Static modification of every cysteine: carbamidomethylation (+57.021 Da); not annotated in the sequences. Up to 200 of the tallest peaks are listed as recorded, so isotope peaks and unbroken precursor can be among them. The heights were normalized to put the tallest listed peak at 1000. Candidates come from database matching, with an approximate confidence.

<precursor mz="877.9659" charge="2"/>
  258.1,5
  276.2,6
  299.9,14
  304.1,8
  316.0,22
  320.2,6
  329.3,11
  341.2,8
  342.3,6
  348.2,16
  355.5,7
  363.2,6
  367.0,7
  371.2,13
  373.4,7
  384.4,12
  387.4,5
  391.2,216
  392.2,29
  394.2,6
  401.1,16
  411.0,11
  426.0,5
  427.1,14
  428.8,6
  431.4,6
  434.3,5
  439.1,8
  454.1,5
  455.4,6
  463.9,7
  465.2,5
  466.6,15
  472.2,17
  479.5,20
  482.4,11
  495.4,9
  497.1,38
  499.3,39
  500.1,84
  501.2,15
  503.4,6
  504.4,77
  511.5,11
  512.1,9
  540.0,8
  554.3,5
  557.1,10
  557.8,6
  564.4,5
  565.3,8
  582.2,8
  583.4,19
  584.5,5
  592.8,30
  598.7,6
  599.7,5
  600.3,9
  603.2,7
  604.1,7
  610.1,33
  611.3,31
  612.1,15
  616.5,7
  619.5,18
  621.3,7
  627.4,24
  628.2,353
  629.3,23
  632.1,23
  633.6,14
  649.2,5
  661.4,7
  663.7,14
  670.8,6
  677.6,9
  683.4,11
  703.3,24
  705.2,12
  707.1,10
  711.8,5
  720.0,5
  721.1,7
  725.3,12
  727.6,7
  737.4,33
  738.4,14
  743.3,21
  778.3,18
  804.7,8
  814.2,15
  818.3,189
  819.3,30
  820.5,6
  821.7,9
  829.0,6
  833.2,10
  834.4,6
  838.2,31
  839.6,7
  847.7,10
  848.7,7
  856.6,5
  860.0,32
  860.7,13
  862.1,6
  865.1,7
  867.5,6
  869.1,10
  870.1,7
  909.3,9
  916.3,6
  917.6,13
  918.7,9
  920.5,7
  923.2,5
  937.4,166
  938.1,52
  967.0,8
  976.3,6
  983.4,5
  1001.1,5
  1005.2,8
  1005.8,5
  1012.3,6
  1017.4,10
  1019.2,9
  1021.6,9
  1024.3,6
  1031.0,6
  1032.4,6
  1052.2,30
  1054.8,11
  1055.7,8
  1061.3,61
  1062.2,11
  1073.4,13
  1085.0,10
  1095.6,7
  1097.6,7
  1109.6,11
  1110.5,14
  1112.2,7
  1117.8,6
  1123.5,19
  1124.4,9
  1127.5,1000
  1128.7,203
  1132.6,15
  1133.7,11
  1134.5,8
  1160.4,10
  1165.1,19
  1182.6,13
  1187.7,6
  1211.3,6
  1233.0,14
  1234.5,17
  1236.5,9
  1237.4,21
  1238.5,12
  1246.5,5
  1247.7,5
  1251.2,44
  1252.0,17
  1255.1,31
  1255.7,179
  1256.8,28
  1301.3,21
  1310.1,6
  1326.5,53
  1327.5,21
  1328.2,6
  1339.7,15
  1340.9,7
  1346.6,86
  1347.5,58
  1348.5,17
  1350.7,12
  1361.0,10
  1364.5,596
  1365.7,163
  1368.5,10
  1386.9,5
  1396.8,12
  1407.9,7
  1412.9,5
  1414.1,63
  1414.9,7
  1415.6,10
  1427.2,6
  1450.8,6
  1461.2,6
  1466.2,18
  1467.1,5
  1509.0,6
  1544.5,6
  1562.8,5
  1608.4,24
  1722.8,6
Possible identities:
- AEDLAQPLVDAQIPFK - 0.99
Chemical formula: C80H127N19O25
Explained intensity: 64%
Stretches of unproven order: A1-D3, P7-L8, P14-K16
Matched peaks: b3 = 316.0, y3 = 391.2, y3 M+1 = 392.2, b5 = 500.1, b5 M+1 = 501.2, y4 = 504.4, b6-18 = 610.1, b6 = 628.2, b6 M+1 = 629.3, y5 = 632.1, y6 = 703.3, y7 = 818.3, y7 M+1 = 819.3, b8 = 838.2, b9 = 937.4, b10 = 1052.2, y10 = 1127.5, y10 M+1 = 1128.7, y11 = 1255.7, y11 M+1 = 1256.8, y12 = 1326.5, y12 M+1 = 1327.5, b13-18 = 1346.6, b13 = 1364.5, b13 M+1 = 1365.7

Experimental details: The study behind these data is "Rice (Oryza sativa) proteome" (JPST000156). In terms of species, the sample is from Oryza sativa. Experimental condition: material: undifferentiated cultured cells; extract: tryptic digest; fraction: IEF fraction 1. The protease used was trypsin. Mass spectrometer used: LTQ Orbitrap. Fragments were measured at unit resolution, so match them within 0.5 m/z.